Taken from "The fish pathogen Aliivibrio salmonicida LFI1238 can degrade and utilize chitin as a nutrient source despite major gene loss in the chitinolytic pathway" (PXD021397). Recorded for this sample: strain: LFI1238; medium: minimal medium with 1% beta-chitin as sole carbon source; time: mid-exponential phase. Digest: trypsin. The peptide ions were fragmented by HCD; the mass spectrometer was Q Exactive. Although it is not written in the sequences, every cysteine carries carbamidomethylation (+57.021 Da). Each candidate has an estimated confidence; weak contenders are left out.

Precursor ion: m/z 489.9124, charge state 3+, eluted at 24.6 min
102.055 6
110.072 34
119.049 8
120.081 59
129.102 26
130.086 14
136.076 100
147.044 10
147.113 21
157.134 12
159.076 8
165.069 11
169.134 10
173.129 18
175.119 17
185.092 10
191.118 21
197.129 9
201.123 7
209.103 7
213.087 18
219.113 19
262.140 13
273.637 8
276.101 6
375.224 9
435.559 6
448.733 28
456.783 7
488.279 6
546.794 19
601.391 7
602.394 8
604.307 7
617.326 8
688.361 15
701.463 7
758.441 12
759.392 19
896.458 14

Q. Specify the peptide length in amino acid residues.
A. 13 amino acid residues.

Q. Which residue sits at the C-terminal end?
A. Arginine, written R.

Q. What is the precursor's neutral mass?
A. The m/z less the proton mass (1.00728), all multiplied by 3, is 1466.715 Da.

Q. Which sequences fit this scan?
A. YPDPVHAAEIAER, 99%

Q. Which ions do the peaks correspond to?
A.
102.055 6 immonium E
110.072 34 immonium H
119.049 8 n/a
120.081 59 n/a
129.102 26 n/a
130.086 14 n/a
136.076 100 immonium Y
147.044 10 n/a
147.113 21 n/a
157.134 12 n/a
159.076 8 n/a
165.069 11 n/a
169.134 10 int. PV-CO
173.129 18 n/a
175.119 17 y_1
185.092 10 int. PD-CO
191.118 21 n/a
197.129 9 int. PV
201.123 7 n/a
209.103 7 int. HA
213.087 18 int. PD
219.113 19 n/a
262.140 13 n/a
273.637 8 n/a
276.101 6 n/a
375.224 9 n/a
435.559 6 y_12³⁺
448.733 28 y_8²⁺
456.783 7 n/a
488.279 6 y_4
546.794 19 y_10²⁺
601.391 7 n/a
602.394 8 n/a
604.307 7 y_11²⁺
617.326 8 y_5
688.361 15 y_6
701.463 7 n/a
758.441 12 n/a
759.392 19 y_7
896.458 14 y_8